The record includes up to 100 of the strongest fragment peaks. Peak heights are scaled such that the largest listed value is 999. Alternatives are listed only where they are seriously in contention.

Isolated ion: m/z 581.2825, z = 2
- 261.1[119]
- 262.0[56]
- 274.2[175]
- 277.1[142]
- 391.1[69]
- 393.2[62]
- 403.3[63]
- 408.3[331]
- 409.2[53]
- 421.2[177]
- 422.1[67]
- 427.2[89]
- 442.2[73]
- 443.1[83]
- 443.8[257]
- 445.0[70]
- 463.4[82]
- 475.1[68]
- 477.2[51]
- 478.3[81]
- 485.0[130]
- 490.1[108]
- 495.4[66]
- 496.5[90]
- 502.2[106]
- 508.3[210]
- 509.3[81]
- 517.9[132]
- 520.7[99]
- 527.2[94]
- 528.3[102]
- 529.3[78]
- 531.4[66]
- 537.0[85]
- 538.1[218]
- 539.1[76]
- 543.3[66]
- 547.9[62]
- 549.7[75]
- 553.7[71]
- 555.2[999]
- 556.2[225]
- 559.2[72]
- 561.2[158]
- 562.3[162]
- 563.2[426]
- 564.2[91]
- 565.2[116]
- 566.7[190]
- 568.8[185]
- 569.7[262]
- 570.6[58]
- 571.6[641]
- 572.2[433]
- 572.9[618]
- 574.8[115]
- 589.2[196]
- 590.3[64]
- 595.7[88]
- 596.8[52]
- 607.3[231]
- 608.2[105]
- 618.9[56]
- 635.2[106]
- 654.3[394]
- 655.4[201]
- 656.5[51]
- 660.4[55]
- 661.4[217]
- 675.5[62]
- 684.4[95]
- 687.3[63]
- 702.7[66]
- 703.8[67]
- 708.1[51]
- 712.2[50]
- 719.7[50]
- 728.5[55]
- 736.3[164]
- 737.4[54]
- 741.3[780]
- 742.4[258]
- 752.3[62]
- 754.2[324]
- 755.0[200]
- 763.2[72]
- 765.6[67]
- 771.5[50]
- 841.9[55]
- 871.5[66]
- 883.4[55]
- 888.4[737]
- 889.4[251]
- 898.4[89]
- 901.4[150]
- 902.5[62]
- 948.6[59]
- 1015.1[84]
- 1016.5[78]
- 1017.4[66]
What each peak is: y2 261.1, y3 408.3, y4 555.2, y5 654.3, y6 741.3, y7 888.4, b3 274.2, b4 421.2, b5 508.3, b6 607.3, b7 754.2, b8 901.4, b4-H2O 403.3, b5-H2O 490.1, b6-H2O 589.2, b7-H2O 736.3, b8-H2O 883.4, a4 393.2, precursor-H2O^2 572.2, y3 iso1 409.2, b4 iso1 422.1, b5 iso1 509.3, y4 iso1 556.2, b6-H2O iso1 590.3, b6 iso1 608.2, y5 iso1 655.4, b7-H2O iso1 737.4, y6 iso1 742.4, b7 iso1 755.0, y7 iso1 889.4, b8 iso1 902.5
Match: SGEFSVFFNK, probability 0.99
Modifications: none
Molecular formula: C55H76N12O16
Monoisotopic mass: 1160.5502 Da
Mass error: +0.2 ppm
Bond coverage: 6 of 9
Organism: Ceratopteris richardii
Stretches of unproven order: S1-E3, N9-K10

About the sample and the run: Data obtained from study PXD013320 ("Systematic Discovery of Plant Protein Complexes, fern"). Sample: Ceratopteris richardii. Recorded for this sample: run type: fraction series; material: frond extract; extract: native extract, size exclusion chromatography. Proteolytic enzyme: trypsin. Recorded on Orbitrap Fusion. Fragment masses are of low resolution, good to about 0.5 m/z.